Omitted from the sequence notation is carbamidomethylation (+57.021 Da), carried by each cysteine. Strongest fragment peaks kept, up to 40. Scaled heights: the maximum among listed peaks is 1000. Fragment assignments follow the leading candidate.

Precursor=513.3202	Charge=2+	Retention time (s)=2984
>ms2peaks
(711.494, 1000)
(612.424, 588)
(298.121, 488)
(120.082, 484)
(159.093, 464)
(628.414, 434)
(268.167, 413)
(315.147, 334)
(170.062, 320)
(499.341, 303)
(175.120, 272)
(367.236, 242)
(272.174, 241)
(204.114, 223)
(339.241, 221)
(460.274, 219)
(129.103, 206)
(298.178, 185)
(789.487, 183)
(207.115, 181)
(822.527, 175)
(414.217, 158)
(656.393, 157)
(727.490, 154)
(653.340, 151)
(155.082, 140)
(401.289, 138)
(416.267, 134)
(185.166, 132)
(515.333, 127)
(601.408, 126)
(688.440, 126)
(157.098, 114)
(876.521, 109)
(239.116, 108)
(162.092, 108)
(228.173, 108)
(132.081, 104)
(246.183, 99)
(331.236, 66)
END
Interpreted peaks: 175.120 -> y1 | 272.174 -> y2 | 499.341 -> y4 | 612.424 -> y5 | 711.494 -> y6 | 315.147 -> b2 | 414.217 -> b3 | 822.527 -> y7-NH3 | 298.121 -> b2-NH3 | 228.173 -> internal VK | 159.093 -> imm. W
Candidate sequences: {"WQVIVKPR": "high"}
Formula: C49H80N14O10 | Precursor error: +7.5 ppm | Cleavages seen: 5 of 7 | Species: Homo sapiens | Neutral mass: 1024.626 Da

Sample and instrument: Sample origin: Homo sapiens. The spectra were recorded with HCD fragmentation.